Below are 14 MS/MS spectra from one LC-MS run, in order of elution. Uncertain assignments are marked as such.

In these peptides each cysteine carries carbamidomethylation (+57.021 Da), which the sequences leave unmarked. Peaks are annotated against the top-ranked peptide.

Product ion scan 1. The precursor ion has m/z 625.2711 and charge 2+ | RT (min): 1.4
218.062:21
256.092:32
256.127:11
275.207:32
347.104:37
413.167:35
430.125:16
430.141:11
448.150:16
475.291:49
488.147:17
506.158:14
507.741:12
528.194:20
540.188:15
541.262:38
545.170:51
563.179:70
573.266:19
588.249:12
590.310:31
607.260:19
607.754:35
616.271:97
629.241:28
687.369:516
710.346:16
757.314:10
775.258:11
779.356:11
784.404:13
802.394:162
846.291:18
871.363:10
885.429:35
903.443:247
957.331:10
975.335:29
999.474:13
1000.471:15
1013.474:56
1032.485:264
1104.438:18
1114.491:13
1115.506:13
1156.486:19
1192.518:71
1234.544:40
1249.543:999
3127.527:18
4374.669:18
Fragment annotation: 218.062: b2, 275.207: y2, 347.104: b3, 413.167: internal PDAE, 430.141: b4-H2O, 448.150: b4, 475.291: y4, 506.158: internal CETD, 507.741: y9-H2O++, 541.262: internal PDAEK, 545.170: b5-H2O, 563.179: b5, 588.249: y10-NH3++, 590.310: y5, 616.271: precursor-H2O++, 687.369: y6, 775.258: b7, 802.394: y7, 846.291: b8, 885.429: y8-H2O, 903.443: y8, 957.331: b9-H2O, 975.335: b9, 1032.485: y9, 1192.518: y10, 1249.543: precursor
Sequence: GCETDPDAEKK - confident

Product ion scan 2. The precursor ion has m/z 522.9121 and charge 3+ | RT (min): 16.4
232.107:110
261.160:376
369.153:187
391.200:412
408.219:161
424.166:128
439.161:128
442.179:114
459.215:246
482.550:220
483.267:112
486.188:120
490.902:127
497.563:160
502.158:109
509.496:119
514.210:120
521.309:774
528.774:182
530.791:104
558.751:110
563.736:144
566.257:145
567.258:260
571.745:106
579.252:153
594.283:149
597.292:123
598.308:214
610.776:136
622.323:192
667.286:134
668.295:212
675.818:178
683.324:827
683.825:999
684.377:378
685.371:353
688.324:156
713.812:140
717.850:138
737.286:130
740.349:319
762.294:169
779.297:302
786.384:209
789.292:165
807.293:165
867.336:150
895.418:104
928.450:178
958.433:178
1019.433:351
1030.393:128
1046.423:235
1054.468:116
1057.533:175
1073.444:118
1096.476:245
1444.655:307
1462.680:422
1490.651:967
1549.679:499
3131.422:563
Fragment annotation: 261.160: y2, 369.153: b7-NH3++, 391.200: y3-NH3, 408.219: y3, 442.179: b8++, 521.309: y4, 528.774: y8++, 571.745: b10-NH3++, 597.292: y9++, 683.324: y11++, 683.825: y11++ isotope, 684.377: y5, 737.286: b7-NH3, 740.349: y12++, 928.450: y7, 1046.423: b9, 1462.680: y12-NH3
Sequence: SNGDHKDEYLFNK - confident

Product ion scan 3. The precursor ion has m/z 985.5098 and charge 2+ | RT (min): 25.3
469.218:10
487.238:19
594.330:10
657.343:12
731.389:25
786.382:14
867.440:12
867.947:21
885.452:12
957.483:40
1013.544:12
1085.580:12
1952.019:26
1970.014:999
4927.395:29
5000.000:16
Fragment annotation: 594.330: y5, 657.343: b6, 731.389: y6, 786.382: b7, 885.452: b8, 957.483: y8, 1013.544: b9, 1085.580: y9, 1970.014: precursor
Sequence: HVYTVGEVKPEHQGVYK - probable

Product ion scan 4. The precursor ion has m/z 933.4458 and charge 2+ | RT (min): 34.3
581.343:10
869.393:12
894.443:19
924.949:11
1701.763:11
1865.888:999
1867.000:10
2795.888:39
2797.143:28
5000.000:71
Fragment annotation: 581.343: y5, 869.393: y16++, 894.443: b8, 924.949: precursor-NH3++, 1701.763: b16-H2O, 1865.888: precursor
Sequence: KGADVFFECSGSPHSIK - possible

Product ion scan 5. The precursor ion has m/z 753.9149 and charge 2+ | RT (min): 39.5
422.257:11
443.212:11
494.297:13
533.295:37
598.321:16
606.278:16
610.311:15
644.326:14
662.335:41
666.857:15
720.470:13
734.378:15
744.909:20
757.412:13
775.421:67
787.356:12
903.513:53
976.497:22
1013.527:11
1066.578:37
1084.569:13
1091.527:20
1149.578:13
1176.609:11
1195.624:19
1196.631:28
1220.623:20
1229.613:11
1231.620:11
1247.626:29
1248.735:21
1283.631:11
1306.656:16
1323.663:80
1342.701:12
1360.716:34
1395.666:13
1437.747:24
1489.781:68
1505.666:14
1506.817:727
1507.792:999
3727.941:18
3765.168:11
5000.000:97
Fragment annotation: 494.297: y4, 720.470: y6, 744.909: precursor-H2O++, 787.356: b6, 1013.527: b8, 1084.569: b9, 1229.613: b10-H2O, 1247.626: b10, 1248.735: y10, 1342.701: b11-H2O, 1360.716: b11, 1506.817: precursor
Sequence: EEERKDLIAYLK - probable

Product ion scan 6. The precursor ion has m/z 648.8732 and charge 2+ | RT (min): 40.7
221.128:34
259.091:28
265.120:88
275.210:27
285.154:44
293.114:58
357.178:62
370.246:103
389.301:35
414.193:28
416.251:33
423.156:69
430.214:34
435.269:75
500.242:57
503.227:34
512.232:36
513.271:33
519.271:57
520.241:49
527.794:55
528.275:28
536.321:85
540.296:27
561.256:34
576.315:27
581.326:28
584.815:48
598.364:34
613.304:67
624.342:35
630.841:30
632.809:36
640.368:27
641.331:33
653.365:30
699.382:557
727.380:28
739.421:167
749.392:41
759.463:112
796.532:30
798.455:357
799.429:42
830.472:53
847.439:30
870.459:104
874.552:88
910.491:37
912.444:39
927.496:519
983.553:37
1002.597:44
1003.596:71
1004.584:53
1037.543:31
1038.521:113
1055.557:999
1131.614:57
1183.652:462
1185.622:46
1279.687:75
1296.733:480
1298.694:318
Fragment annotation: 265.120: internal YT, 357.178: internal QEV, 370.246: b3, 435.269: y3, 520.241: internal QEVY, 536.321: y4, 581.326: b5-NH3, 598.364: b5, 699.382: y5, 798.455: y6, 927.496: y7, 1037.543: y8-H2O, 1038.521: y8-NH3, 1055.557: y8, 1183.652: y9, 1296.733: precursor
Sequence: LKQEVYTFLR - confident

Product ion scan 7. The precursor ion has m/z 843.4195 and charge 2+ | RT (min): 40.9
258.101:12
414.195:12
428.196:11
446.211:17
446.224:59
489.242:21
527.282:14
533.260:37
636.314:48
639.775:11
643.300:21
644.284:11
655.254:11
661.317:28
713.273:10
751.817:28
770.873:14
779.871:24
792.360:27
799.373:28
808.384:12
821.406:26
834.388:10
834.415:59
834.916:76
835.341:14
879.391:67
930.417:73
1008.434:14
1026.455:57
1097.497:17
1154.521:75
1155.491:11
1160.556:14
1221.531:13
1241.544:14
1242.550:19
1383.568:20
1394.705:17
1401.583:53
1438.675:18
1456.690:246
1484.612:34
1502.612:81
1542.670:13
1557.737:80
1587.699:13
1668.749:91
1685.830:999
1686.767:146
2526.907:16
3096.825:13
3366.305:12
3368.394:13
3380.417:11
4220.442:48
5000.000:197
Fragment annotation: 489.242: y4, 527.282: internal PTTNL, 636.314: y5, 799.373: y6, 834.415: precursor-H2O++, 834.916: precursor-NH3++, 930.417: y7, 1438.675: y12-H2O, 1456.690: y12, 1557.737: y13, 1685.830: precursor
Sequence: KTPTTNLMYFGEQR - probable

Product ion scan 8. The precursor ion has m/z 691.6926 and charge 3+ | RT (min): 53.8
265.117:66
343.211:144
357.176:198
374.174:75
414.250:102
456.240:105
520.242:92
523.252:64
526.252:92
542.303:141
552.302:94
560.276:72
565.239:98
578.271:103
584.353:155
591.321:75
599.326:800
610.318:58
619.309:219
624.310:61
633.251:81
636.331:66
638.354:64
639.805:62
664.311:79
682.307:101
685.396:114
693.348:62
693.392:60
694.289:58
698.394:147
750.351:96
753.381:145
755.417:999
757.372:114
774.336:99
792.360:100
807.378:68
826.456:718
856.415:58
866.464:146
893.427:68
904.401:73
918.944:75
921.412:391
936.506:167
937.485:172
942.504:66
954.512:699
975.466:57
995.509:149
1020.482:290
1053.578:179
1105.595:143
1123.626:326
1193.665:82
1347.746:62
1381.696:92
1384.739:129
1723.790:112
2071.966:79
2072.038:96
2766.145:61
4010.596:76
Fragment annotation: 343.211: y3, 357.176: b3, 414.250: y4, 456.240: b4, 520.242: internal QEVY, 542.303: y5, 599.326: y6, 619.309: b5, 698.394: y7, 750.351: b6, 755.417: y8, 807.378: b7, 826.456: y9, 904.401: b8-NH3, 921.412: b8, 937.485: y10-NH3, 954.512: y10, 1020.482: b9, 1053.578: y11
Sequence: VQEVYMGNVVQAGVGQAPAR - confident

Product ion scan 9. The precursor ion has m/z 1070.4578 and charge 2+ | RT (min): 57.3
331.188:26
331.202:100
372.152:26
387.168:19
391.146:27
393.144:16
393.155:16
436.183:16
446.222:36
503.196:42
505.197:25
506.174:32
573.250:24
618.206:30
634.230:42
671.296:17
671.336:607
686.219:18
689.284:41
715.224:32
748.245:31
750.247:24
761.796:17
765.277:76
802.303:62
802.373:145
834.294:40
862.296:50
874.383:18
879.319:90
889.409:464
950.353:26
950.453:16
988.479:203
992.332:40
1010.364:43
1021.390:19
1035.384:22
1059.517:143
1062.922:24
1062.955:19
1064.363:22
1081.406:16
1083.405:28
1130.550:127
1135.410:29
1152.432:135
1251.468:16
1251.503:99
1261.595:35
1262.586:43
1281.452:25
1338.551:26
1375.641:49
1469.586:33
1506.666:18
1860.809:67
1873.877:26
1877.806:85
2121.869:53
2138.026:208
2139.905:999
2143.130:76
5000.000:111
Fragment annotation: 331.202: y3, 372.152: internal QDQ, 391.146: b3, 446.222: y4, 503.196: internal MQDQ, 506.174: b4, 634.230: b5, 671.336: y6, 748.245: b6-NH3, 765.277: b6, 802.373: y7, 862.296: b7-NH3, 879.319: b7, 889.409: y8, 988.479: y9, 992.332: b8-H2O, 1010.364: b8, 1059.517: y10, 1064.363: b9-NH3, 1081.406: b9, 1130.550: y11, 1135.410: b10-NH3, 1152.432: b10, 1251.503: b11, 1261.595: y12, 1338.551: b12, 1375.641: y13, 1469.586: b13, 1506.666: y14, 1860.809: y17-NH3, 1877.806: y17, 2139.905: precursor
Sequence: MMQDQMNMAAVSMPQDPSK - confident

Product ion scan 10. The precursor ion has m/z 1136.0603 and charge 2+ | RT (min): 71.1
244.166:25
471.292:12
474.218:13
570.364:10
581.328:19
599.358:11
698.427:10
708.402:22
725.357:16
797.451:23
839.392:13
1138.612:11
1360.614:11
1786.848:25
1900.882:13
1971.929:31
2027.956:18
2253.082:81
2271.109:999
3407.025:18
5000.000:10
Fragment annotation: 244.166: y2, 474.218: y4, 581.328: b6-NH3, 708.402: b8-H2O, 797.451: b9, 839.392: y7, 1360.614: y11, 1786.848: y16, 1900.882: y17, 1971.929: y18, 2027.956: b19, 2271.109: precursor
Sequence: SLVANLGAANCFTIDHLDDPK - probable

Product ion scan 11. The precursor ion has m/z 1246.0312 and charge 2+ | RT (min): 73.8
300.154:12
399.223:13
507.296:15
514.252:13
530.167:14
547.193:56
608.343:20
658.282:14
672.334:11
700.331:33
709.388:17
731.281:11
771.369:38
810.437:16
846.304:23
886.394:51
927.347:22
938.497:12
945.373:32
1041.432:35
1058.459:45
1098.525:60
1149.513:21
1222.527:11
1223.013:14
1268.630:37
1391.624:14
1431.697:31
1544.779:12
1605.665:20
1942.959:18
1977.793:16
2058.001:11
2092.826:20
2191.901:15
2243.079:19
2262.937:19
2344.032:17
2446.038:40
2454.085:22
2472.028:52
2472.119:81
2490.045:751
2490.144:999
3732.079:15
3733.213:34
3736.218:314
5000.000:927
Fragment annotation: 300.154: b3, 399.223: b4, 514.252: b5, 672.334: a6, 700.331: b6, 771.369: b7, 886.394: b8, 1149.513: y10, 1605.665: y14, 1977.793: y17, 2092.826: y18, 2191.901: y19, 2262.937: y20
Sequence: DIAVDWADPDEDPDEDTMSQVK - possible; else DIAVDWADPDEDPDEDTM[+15.9949]AQVK - unlikely

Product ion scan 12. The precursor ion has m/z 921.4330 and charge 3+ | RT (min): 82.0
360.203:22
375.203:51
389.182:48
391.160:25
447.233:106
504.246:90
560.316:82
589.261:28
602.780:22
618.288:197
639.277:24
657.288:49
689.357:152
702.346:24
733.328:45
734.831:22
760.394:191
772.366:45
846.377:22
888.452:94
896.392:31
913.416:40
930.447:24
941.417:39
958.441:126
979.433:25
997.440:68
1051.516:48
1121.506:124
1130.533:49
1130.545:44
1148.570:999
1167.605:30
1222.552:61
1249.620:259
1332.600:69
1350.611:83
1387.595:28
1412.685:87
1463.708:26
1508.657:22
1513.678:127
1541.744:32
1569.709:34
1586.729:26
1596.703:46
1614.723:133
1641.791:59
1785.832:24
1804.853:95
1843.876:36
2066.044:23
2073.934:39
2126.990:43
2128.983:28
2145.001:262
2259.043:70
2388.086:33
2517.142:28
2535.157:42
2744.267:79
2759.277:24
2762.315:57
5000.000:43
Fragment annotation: 360.203: y3, 375.203: b3, 389.182: internal PYQ, 391.160: internal FEN, 447.233: y4, 504.246: b4, 560.316: y5, 589.261: internal PYQAE, 618.288: b5, 689.357: y6, 702.346: internal PYQAEL, 733.328: internal PGWYTQ, 760.394: y7, 772.366: b7, 888.452: y8, 930.447: a8, 941.417: b8-NH3, 958.441: b8, 1051.516: y9, 1121.506: b9, 1148.570: y10, 1222.552: b10, 1249.620: y11, 1332.600: b11-H2O, 1350.611: b11, 1412.685: y12, 1513.678: b12, 1586.729: a13, 1596.703: b13-H2O, 1614.723: b13, 1641.791: y14, 1804.853: y15, 2073.934: b17, 2126.990: y18-H2O, 2145.001: y18, 2259.043: y19, 2388.086: y20, 2517.142: y21-H2O, 2535.157: y21
Sequence: NLFENPGWYTQYTPYQAELSQGR - confident

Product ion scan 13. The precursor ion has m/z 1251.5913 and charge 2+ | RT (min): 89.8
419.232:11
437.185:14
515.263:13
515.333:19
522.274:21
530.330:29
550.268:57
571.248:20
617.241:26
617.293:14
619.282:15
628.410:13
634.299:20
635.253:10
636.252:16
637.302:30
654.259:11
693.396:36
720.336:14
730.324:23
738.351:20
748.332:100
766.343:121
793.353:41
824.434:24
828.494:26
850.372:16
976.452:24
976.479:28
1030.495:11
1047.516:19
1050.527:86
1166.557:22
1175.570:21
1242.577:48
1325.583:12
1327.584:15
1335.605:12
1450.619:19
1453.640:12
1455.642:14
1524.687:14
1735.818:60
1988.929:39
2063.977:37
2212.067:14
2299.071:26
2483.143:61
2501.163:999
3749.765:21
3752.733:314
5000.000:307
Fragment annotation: 437.185: b4, 522.274: a5, 550.268: b5, 637.302: b6, 738.351: a7, 748.332: b7-H2O, 766.343: b7, 976.479: b9, 1047.516: b10, 1175.570: b11, 1335.605: b12
Sequence: MASFLSEPLAQCDPEM[+15.9949]YELVR - probable

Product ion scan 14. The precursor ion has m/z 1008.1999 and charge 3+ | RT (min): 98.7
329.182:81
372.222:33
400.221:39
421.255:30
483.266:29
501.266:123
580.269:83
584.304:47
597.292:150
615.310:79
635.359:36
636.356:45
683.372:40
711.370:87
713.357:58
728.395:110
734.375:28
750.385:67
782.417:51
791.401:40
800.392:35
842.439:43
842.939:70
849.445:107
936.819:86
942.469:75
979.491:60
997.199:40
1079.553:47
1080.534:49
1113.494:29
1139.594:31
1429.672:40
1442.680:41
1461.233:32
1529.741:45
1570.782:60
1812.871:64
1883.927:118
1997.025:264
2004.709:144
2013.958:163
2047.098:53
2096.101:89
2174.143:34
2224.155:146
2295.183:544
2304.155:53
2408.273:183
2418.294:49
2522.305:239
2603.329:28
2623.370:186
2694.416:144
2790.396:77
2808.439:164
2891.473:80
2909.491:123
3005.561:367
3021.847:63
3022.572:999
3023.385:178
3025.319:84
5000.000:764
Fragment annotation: 329.182: b3, 372.222: a4, 400.221: b4, 421.255: y3, 501.266: b5, 597.292: b6-H2O, 615.310: b6, 635.359: y5, 711.370: b7-NH3, 728.395: b7, 750.385: y6, 782.417: b8-NH3, 842.439: y14++, 842.939: y14++ isotope, 849.445: y7, 936.819: y25+++, 942.469: y16++, 1079.553: y9, 1139.594: y20-NH3++, 1442.680: y12, 1570.782: y13, 1883.927: y16, 1997.025: y17, 2096.101: y18, 2174.143: b20, 2224.155: y19, 2295.183: y20, 2408.273: y21, 2522.305: y22, 2623.370: y23, 2694.416: y24, 2790.396: y25-H2O, 2808.439: y25, 2891.473: y26-H2O, 2909.491: y26, 3022.572: precursor
Sequence: LTNATNIAQVLAELKEYATEVDVDFVR - confident

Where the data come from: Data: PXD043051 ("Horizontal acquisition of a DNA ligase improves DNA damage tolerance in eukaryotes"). Source organism: Adineta vaga. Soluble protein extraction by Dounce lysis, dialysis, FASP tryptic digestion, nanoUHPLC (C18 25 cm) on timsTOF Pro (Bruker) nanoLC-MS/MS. Sample details: material: whole animal soluble protein extract. The protease here was trypsin. The mass spectrometer was timsTOF Pro.